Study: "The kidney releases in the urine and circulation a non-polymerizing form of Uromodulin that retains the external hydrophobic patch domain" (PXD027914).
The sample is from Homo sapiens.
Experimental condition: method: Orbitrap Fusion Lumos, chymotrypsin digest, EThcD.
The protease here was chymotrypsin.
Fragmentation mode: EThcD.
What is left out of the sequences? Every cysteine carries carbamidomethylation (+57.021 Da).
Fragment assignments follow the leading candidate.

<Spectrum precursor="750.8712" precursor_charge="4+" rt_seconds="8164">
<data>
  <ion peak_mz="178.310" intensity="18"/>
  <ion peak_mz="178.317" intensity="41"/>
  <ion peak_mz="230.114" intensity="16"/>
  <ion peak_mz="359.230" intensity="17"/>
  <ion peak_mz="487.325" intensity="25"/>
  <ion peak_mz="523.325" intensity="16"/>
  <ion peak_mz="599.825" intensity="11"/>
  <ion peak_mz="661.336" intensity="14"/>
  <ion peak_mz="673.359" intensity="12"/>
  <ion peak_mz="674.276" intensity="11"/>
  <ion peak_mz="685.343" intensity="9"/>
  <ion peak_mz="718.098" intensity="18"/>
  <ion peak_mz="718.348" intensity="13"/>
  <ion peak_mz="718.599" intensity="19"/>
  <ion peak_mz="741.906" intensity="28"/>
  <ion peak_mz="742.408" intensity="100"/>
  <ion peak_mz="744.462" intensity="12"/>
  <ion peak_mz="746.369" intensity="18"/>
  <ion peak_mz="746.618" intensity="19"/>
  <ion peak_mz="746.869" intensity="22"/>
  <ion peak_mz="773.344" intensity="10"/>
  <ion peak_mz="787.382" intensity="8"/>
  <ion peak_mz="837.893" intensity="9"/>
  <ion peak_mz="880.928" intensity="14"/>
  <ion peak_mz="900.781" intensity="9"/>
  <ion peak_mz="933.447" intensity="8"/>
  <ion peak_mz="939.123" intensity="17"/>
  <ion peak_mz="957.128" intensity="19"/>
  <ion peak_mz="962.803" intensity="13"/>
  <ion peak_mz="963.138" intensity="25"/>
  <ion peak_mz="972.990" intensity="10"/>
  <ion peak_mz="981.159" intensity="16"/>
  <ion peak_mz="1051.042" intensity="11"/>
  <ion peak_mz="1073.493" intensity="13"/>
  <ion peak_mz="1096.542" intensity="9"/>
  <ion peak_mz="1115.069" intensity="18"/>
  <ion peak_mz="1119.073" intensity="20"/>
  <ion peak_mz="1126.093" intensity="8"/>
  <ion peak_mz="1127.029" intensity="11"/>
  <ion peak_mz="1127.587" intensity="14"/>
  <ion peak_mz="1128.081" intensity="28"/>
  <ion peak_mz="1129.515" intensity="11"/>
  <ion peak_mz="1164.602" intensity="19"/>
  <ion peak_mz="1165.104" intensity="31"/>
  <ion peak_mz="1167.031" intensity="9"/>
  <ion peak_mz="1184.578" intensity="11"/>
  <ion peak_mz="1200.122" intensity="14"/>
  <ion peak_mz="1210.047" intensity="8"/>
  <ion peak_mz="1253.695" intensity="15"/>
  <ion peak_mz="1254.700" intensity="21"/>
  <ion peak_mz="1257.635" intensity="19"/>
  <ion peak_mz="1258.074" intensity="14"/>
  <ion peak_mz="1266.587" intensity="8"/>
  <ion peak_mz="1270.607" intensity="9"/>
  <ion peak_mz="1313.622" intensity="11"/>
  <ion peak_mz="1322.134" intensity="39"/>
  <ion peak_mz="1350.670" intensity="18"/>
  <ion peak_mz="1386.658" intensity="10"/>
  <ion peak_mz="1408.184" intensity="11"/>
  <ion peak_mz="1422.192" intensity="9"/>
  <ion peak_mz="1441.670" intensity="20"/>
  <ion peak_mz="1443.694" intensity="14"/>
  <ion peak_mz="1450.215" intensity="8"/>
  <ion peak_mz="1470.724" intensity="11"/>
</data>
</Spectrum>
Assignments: {"1165.104": "c21^2+ isotope", "487.325": "c4", "963.138": "c27^3+ isotope", "746.869": "precursor-NH3^4+ isotope", "1164.602": "c21^2+", "1257.635": "y12", "746.618": "precursor-NH3^4+", "957.128": "b27^3+", "1350.670": "c25^2+", "746.369": "precursor-H2O^4+", "1115.069": "c20^2+", "939.123": "c26^3+", "359.230": "c3", "1200.122": "c22^2+", "880.928": "c16^2+", "1443.694": "c27^2+", "1258.074": "z24^2+", "1073.493": "y20^2+", "962.803": "c27^3+", "744.462": "c7", "674.276": "z7", "1129.515": "z21^2+", "1051.042": "c19^2+", "1408.184": "c26^2+", "972.990": "c18^2+", "773.344": "z8", "1386.658": "z26^2+", "900.781": "c25^3+", "837.893": "y16^2+", "933.447": "b26^3+"}
Peptide matches: {"VLEKISGQEVNEAACDIARQVADEGDAL": 0.99}
Modifications: only the fixed ones; Chemical formula: C124H206N36O48S; Precursor error: +1.7 ppm; Intensity explained: 43%; Source protein: Betaine--homocysteine S-methyltransferase 1 (BHMT, Q93088); Organism: Homo sapiens; Precursor neutral mass: 2999.456 Da